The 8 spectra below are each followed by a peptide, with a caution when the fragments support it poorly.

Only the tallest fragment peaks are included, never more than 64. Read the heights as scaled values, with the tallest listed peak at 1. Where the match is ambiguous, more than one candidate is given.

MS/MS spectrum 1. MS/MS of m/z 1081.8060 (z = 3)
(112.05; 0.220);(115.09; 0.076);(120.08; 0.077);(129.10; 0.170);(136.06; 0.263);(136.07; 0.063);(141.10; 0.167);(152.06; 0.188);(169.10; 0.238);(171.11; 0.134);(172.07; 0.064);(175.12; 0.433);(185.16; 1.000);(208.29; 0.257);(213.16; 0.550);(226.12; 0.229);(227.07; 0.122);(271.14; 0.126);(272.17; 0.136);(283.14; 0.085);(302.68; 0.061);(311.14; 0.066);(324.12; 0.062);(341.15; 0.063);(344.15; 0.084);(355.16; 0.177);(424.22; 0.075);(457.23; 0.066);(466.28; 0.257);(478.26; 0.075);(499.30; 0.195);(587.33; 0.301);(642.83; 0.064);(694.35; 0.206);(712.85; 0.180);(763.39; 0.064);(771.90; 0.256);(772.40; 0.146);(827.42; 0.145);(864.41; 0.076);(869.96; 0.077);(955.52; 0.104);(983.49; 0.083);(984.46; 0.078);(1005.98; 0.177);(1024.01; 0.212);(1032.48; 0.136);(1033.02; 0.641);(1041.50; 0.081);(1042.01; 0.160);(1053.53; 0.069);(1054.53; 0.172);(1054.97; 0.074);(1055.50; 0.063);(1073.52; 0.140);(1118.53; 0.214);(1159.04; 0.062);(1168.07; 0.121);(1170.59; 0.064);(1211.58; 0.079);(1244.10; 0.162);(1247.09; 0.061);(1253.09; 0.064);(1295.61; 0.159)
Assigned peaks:
y1 +R	175.12
y4 +PQV	499.30
y8	955.52
y8^2	478.26
y11^2 +DVD	642.83
y19^2	1054.97
b2 +IV	213.16
b4 +ED	457.23
y13-H3PO4^2	712.85
y19-H3PO4^2	1005.98
y20-H3PO4^2	1041.50
b9-H2O	864.41
a2	185.16
internal PAG	226.12
internal DPAG	341.15
internal VED	344.15
internal PAGE	355.16
y20-H3PO4^2+i	1042.01
Proposed sequence: IVEDPAGEAT(+79.97)AGETAVEGT(+79.97)DVDENGRPQVR as its M+1 isotope
P(correct): 80%
Not ruled out: IVEDPAGEAT(+79.97)AGET(+79.97)AVEGTDVDENGRPQVR as its M+1 isotope - 10%

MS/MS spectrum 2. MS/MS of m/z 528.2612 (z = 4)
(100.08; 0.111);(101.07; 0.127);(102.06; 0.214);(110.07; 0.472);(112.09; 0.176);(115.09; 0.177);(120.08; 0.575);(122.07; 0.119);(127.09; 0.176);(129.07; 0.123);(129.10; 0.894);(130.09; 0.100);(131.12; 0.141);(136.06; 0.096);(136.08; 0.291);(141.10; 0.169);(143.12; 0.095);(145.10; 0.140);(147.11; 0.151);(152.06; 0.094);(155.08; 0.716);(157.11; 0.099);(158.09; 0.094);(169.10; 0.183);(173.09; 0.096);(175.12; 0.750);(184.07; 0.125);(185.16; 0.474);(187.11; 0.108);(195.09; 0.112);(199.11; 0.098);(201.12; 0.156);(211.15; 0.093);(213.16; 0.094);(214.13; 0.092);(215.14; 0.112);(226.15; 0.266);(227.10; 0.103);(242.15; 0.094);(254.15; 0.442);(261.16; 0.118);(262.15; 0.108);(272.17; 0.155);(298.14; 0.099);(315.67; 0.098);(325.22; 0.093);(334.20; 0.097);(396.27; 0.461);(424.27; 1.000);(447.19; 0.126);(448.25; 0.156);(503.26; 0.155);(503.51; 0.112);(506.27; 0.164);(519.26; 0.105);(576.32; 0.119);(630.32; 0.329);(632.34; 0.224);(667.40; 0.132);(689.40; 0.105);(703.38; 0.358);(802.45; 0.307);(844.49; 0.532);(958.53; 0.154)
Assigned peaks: no assignments
Proposed sequence: unassigned

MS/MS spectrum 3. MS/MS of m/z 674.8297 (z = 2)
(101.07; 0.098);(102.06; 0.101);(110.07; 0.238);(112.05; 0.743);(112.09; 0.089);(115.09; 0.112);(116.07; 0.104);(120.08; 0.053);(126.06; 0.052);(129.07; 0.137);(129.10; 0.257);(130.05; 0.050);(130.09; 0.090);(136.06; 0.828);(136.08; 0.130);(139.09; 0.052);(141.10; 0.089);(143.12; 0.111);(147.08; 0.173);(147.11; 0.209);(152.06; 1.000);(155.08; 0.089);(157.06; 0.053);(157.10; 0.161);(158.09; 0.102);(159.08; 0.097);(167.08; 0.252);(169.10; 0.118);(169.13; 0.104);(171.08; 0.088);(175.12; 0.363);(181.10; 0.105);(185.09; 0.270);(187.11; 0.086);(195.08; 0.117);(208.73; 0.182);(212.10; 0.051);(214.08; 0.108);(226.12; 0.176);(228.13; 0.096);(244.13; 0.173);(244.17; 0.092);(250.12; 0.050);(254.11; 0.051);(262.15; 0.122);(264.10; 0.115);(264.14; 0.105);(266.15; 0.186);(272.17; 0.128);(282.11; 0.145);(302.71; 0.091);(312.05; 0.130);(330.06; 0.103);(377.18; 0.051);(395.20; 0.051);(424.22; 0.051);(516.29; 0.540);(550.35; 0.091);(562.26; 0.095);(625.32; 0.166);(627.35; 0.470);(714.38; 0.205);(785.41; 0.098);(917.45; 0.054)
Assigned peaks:
y1 +K	147.11
y6	627.35
y7 +S	714.38
y8 +A	785.41
y1-H2O	129.10
y1-NH3	130.09
y2-NH3	187.11
b2-H3PO4	169.10
b3-H3PO4	266.15
imm Q	101.07
Proposed sequence: VS(+79.97)PSLASPPQTGK
P(correct): 50%
Not ruled out: VSPS(+79.97)LASPPQTGK - 35%

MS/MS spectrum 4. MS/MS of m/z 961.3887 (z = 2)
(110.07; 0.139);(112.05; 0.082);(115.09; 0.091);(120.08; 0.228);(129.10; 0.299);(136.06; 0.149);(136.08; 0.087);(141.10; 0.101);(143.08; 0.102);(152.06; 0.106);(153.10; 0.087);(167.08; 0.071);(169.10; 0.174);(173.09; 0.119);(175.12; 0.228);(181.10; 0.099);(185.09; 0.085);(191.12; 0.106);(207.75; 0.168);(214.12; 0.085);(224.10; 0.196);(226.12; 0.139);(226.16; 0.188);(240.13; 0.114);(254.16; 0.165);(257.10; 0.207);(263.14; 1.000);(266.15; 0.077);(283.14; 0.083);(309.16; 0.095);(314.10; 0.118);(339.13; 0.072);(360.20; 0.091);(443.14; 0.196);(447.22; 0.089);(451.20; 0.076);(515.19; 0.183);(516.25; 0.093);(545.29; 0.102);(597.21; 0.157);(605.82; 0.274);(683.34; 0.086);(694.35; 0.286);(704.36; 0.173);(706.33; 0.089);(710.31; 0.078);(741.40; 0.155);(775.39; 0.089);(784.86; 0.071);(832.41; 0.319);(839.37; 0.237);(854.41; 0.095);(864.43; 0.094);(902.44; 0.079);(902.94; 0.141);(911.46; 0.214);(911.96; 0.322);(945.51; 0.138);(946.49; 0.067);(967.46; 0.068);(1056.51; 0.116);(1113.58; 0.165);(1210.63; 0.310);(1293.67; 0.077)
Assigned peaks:
y1 +R	175.12
y3 +NA	360.20
y7	704.36
y8 +A	775.39
y9 +G	832.41
y10 +L	945.51
y12 +PA	1113.58
y13 +P	1210.63
y13^2	605.82
y14-H3PO4	1293.67
Proposed sequence: S(+79.97)M(+15.99)TNT(+79.97)PPALGAGGMVNAR as its M+1 isotope
P(correct): 75%
Not ruled out: SM(+15.99)T(+79.97)NT(+79.97)PPALGAGGMVNAR as its M+1 isotope - 15%

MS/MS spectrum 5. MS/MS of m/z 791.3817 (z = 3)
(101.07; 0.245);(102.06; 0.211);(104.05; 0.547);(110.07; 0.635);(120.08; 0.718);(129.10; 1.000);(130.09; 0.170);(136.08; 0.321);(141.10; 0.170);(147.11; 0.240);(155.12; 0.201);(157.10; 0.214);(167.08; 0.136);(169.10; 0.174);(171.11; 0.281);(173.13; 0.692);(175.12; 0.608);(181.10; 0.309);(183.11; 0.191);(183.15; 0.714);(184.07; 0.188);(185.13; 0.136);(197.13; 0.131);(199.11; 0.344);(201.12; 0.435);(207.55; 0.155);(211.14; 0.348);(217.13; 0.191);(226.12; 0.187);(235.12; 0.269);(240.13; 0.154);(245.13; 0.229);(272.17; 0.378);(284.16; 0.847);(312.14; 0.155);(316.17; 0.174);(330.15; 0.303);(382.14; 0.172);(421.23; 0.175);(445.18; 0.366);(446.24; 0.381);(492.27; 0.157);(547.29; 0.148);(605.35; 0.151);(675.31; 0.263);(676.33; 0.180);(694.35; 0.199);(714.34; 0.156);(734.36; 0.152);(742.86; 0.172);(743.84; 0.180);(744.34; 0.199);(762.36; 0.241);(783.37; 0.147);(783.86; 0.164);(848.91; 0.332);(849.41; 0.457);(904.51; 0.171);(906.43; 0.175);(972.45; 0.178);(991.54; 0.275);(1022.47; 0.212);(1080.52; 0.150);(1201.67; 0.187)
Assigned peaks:
y1 +K	147.11
y3 +HH	421.23
y4 +A	492.27
y5 +L	605.35
y8 +ADI	904.51
y9 +S	991.54
y11 +PI	1201.67
b2 +SL	201.12
b3 +T(+79.97)	382.14
y1-H2O	129.10
y1-NH3	130.09
b2-H2O	183.11
b3-H3PO4	284.16
a2	173.13
imm Q	101.07
imm E	102.06
imm H	110.07
Proposed sequence: SLT(+79.97)VGSQEGSGSPISADILAHHK as its M+1 isotope
P(correct): 60%
Not ruled out: SLTVGSQEGSGS(+79.97)PISADILAHHK as its M+1 isotope - 10%; S(+79.97)LTVGSQEGSGSPISADILAHHK as its M+1 isotope - 10%

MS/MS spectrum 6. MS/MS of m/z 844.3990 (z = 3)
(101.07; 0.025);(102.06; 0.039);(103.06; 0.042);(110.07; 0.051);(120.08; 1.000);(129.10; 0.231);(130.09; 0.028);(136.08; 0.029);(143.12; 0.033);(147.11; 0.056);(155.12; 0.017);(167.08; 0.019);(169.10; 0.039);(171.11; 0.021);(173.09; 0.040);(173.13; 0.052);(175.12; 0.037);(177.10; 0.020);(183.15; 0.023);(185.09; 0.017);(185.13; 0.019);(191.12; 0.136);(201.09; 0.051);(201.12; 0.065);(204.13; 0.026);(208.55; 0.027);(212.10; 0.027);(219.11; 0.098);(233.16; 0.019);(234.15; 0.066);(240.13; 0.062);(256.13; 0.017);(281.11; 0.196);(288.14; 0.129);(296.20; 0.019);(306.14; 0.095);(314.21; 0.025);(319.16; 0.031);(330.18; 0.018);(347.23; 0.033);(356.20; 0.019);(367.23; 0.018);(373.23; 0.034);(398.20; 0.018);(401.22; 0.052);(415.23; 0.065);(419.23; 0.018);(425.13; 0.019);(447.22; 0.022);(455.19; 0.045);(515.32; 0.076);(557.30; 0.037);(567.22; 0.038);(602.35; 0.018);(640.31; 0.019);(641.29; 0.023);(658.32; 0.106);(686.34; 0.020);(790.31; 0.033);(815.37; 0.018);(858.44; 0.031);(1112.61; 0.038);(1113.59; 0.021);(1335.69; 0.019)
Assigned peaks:
y1 +K	147.11
y2 +S	234.15
y3 +L	347.23
y5 +PA	515.32
y6 +S	602.35
y12	1112.61
y13^2 +S(+79.97)	640.31
b2 +AF	219.11
b3 +S	306.14
b4 +L	419.23
y1-H2O	129.10
y1-NH3	130.09
y4-NH3^2	201.12
y15-H3PO4	1335.69
b3-H2O	288.14
b4-H2O	401.22
a2	191.12
internal PS-H2O	167.08
internal PA	169.10
internal PS	185.09
internal LA	185.13
internal PSA	256.13
internal SLL-H2O	296.20
internal SLL	314.21
imm H	110.07
imm F	120.08
Proposed sequence: AFSLLADAGDHPGS(+79.97)PPSASASPALSK
P(correct): 80%
Not ruled out: AFSLLADAGDHPGSPPSAS(+79.97)ASPALSK - 5%

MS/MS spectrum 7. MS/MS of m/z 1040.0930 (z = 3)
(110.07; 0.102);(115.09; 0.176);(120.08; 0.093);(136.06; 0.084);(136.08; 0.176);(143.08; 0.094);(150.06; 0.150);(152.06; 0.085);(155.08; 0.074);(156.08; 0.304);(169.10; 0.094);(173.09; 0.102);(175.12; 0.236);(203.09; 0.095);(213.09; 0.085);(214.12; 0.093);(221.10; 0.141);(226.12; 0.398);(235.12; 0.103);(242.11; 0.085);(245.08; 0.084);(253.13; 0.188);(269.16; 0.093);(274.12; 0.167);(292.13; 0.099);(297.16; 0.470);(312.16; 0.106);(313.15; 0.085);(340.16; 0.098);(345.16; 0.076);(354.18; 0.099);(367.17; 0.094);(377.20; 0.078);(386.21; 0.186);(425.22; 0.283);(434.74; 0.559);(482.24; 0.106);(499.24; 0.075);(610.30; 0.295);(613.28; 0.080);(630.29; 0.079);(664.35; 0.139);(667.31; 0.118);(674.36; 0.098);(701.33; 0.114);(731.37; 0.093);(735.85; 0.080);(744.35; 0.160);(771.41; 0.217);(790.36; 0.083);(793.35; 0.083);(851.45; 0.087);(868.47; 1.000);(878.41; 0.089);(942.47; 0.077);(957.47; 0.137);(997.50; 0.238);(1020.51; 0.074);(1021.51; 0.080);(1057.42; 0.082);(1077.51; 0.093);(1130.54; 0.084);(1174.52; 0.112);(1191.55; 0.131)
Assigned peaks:
y1 +R	175.12
y7	674.36
y8 +P	771.41
y8^2	386.21
y9 +P	868.47
y9^2	434.74
y10 +E	997.50
b3 +VPD	312.16
b6 +VSD	613.28
y8-H2O^2	377.20
y9-NH3	851.45
b10-H2O	1057.42
internal AAA	214.12
imm Y	136.08
Proposed sequence: VPDVSDSDMEYQDEDS(+79.97)NIEPPGTQAAAR as its M+2 isotope
P(correct): 30%
Not ruled out: VPDVSDS(+79.97)DMEYQDEDSNIEPPGTQAAAR as its M+2 isotope - 25%; VPDVSDSDMEY(+79.97)QDEDSNIEPPGTQAAAR as its M+2 isotope - 15%; VPDVS(+79.97)DSDMEYQDEDSNIEPPGTQAAAR as its M+2 isotope - 5%

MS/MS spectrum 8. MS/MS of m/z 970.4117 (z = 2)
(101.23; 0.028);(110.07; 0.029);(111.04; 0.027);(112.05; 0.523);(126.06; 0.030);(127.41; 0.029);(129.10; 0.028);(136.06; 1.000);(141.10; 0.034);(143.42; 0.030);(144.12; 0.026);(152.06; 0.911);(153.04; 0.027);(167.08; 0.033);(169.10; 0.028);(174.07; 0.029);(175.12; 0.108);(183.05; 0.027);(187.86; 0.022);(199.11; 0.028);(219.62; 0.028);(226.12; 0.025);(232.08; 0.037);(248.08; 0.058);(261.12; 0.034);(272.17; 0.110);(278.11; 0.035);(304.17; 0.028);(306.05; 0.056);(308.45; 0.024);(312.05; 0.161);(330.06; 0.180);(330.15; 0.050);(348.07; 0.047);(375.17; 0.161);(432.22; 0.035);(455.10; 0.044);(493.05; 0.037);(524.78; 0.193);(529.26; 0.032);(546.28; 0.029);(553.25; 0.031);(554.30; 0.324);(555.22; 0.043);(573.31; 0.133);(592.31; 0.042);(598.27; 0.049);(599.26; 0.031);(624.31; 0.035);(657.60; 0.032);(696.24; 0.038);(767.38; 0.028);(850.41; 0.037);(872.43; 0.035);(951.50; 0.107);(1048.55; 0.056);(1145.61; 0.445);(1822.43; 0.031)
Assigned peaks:
y1 +R	175.12
y5	554.30
y10	951.50
y11 +P	1048.55
y11^2	524.78
y12 +P	1145.61
y12^2	573.31
b6-H3PO4	696.24
internal PYN	375.17
Proposed sequence: T(+79.97)AS(+79.97)PYNPPPSAAAPPANR as its M+1 isotope
P(correct): 70%
Not ruled out: TAS(+79.97)PY(+79.97)NPPPSAAAPPANR as its M+1 isotope - 10%

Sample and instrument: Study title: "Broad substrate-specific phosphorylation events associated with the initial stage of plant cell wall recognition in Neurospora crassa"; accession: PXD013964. The sample was taken from Neurospora crassa. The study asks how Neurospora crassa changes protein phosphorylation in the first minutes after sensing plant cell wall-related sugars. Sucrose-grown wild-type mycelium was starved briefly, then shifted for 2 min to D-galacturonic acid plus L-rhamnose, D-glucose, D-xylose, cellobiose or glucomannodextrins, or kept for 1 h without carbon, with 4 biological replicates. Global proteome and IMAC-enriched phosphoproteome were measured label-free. Proteolysis was carried out with trypsin. Instrument | Q Exactive.